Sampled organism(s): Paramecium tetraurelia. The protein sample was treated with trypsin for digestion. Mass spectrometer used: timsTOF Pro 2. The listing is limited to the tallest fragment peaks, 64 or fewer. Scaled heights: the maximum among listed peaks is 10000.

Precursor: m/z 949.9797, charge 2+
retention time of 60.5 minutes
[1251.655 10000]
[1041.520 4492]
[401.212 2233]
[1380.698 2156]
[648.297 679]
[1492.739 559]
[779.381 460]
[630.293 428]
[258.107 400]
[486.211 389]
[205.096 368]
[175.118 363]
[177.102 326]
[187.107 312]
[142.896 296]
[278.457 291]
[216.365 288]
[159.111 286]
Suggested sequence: SVGFQEPLPESEVVPQ(deam)R [good, 90%]
Mods: deamidation on Q16
Calculated monoisotopic mass: 1897.9422 Da
Error: +1.4 ppm
From protein: DNA/RNA-binding protein Alba-like domain-containing protein (GSPATT00032375001, A0BUC6)
Protein positions: 129-145
Protein's organism: Paramecium tetraurelia
Neutral mass: 1897.945 Da
Order taken from the database: S1-V2, G3-Q5, P7-L8, P9-V14, P15-Q16
Peak labels: y11 (1251.655), y9 (1041.520), y3 (401.212), y12 (1380.698), b6 (648.297), b6-H2O (630.293), int. QE (258.107), int. GF (205.096), y1 (175.118), int. GF-CO (177.102), b2 (187.107), a2 (159.111)